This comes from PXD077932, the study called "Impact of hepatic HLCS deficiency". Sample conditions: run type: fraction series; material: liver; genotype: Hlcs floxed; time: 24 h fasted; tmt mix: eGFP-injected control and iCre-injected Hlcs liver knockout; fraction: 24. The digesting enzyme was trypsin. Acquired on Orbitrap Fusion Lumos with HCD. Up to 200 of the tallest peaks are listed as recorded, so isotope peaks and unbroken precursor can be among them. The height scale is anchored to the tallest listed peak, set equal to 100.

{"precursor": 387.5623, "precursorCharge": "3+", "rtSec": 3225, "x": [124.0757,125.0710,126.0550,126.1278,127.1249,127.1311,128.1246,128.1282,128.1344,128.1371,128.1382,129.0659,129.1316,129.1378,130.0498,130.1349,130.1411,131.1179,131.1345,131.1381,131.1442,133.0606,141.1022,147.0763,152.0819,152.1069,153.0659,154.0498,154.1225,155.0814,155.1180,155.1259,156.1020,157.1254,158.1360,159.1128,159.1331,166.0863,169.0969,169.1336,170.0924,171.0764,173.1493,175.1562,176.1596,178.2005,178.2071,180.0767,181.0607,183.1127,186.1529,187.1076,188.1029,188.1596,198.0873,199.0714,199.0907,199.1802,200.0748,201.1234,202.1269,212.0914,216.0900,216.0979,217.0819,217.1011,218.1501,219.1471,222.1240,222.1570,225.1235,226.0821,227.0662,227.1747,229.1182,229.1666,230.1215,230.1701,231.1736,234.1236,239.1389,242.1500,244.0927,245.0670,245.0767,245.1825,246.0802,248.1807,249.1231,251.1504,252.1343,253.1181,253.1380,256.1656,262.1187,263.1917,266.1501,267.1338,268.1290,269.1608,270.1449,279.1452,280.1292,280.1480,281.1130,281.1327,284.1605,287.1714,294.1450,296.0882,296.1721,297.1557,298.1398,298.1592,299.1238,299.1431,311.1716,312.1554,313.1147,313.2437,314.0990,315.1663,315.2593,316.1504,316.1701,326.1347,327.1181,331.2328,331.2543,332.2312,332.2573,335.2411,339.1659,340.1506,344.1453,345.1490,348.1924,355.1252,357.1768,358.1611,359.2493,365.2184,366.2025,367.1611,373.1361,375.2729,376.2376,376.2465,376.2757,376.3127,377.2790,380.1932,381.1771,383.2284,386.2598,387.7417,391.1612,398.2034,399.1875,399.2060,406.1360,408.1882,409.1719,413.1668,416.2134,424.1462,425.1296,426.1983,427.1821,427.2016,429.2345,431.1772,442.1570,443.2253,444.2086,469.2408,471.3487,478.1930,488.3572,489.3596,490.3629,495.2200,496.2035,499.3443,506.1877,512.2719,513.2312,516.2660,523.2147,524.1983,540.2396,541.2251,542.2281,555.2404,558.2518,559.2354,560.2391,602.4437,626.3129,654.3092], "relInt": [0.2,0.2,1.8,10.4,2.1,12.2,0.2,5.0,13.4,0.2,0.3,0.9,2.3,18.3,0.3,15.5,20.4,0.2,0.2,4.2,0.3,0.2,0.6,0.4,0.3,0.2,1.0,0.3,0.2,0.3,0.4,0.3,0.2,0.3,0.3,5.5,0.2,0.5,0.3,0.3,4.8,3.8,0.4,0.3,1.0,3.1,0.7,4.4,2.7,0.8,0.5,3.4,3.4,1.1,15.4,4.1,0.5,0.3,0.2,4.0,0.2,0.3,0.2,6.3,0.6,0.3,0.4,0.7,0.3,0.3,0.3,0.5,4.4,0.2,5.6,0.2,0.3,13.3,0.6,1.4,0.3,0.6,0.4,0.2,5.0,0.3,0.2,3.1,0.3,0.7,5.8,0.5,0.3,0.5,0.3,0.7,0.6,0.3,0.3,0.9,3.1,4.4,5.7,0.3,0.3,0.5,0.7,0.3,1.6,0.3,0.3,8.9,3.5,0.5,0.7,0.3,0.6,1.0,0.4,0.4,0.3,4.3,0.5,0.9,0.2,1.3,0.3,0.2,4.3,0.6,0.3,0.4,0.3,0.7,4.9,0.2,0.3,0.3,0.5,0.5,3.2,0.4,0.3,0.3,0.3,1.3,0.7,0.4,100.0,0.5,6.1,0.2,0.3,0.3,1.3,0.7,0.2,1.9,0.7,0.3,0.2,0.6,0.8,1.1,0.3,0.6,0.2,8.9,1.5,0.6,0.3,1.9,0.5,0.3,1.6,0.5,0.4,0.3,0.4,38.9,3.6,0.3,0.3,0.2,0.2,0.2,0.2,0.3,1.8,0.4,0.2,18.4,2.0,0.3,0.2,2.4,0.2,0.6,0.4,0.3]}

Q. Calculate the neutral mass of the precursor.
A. 1159.665 Da = 3 × (m/z − 1.00728).

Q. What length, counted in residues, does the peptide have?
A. Number of residues: 8.

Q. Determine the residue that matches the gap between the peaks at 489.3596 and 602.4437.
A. Gap 113.0841: leucine or isoleucine (L/I), residue mass 113.0841.

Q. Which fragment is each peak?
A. 376.2757 -> y1; 489.3596 -> y2; 245.1825 -> y2++; 602.4437 -> y3; 216.0979 -> b2; 315.1663 -> b3; 444.2086 -> b4; 559.2354 -> b5; 359.2493 -> y1-NH3; 471.3487 -> y2-H2O; 198.0873 -> b2-H2O; 199.0714 -> b2-NH3; 297.1557 -> b3-H2O; 298.1398 -> b3-NH3; 426.1983 -> b4-H2O; 427.1821 -> b4-NH3; 541.2251 -> b5-H2O; 654.3092 -> b6-H2O; 188.1029 -> a2; 287.1714 -> a3; 416.2134 -> a4; 159.1128 -> SV-CO internal; 169.0969 -> SV-H2O internal; 187.1076 -> SV internal; 199.1802 -> IL-CO internal; 201.1234 -> VE-CO internal; 217.0819 -> ED-CO internal; 227.0662 -> ED-H2O internal; 227.1747 -> IL internal; 229.1182 -> VE internal; 245.0767 -> ED internal; 316.1504 -> SVE internal; 326.1347 -> VED-H2O internal; 340.1506 -> EDI-H2O internal; 344.1453 -> VED internal; 358.1611 -> EDI internal; 431.1772 -> SVED internal; 230.1701 -> whole tag; 126.1278 -> reporter ion; 127.1249 -> reporter ion; 127.1311 -> reporter ion; 128.1246 -> reporter ion; 128.1282 -> reporter ion; 128.1344 -> reporter ion; 128.1371 -> reporter ion; 128.1382 -> reporter ion; 129.1316 -> reporter ion; 129.1378 -> reporter ion; 130.1349 -> reporter ion; 130.1411 -> reporter ion; 131.1345 -> reporter ion; 131.1381 -> reporter ion; 131.1442 -> reporter ion; 199.0907 -> b2-H2O isotope; 200.0748 -> b2-NH3 isotope; 202.1269 -> VE-CO internal isotope; 217.1011 -> b2 isotope; 230.1215 -> VE internal isotope; 231.1736 -> whole tag isotope; 246.0802 -> ED internal isotope; 298.1592 -> b3-H2O isotope; 299.1431 -> b3-NH3 isotope; 316.1701 -> b3 isotope; 345.1490 -> VED internal isotope; 377.2790 -> y1 isotope; 427.2016 -> b4-H2O isotope; 490.3629 -> y2 isotope; 542.2281 -> b5-H2O isotope; 560.2391 -> b5 isotope

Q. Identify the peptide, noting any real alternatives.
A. QSVEDILK[+229.1629]
Assignment confidence: 99%

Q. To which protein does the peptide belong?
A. Phosphoglucomutase-1 (Pgm1, Q9D0F9), residues 407 to 414.